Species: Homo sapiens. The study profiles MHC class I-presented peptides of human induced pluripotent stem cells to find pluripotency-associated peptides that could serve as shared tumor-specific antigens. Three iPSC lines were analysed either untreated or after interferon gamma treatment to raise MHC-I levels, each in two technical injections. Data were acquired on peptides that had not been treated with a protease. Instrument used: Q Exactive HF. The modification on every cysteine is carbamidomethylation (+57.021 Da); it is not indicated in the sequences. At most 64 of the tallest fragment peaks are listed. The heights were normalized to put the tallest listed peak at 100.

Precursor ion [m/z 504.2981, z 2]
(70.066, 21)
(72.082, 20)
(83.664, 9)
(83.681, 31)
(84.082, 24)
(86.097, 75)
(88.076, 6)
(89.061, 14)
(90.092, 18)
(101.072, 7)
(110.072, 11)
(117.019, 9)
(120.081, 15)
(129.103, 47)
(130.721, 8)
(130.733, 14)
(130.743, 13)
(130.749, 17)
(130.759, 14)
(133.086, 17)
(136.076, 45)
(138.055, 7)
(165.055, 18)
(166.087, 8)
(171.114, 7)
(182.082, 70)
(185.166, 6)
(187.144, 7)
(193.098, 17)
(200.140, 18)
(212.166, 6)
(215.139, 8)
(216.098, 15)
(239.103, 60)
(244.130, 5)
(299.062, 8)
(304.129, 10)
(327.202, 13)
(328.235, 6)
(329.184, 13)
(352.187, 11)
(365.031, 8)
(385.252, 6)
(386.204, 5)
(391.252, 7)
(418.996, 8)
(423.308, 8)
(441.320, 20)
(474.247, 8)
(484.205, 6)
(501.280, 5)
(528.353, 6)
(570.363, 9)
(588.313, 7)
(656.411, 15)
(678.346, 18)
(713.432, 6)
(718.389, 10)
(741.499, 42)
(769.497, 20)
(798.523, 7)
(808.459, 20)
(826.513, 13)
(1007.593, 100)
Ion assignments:
182.082 → y(1) +Y
239.103 → y(2) +G
352.187 → y(3) +L
808.459 → y(7)
200.140 → b(2) +AK
328.235 → b(3) +K
441.320 → b(4) +I
528.353 → b(5) +S
656.411 → b(6) +Q
769.497 → b(7) +L
385.252 → b(7)²⁺
826.513 → b(8) +G
423.308 → b(4)-H2O
741.499 → a(7)
798.523 → a(8)
1007.593 → precursor
329.184 → int(ISQ)
386.204 → int(SQLG)
84.082 → K-NH3 immonium
86.097 → L/I immonium
101.072 → Q immonium
136.076 → Y immonium
Candidate: AKKISQLGY
Match confidence: 99%
Also possible: none found
Calculated monoisotopic mass: 1006.5811 Da | Error: +0.5 ppm | Matched intensity: 54% | Bonds covered: 7 of 8 | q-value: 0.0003 | Species: Homo sapiens | Measured neutral mass: 1006.582 Da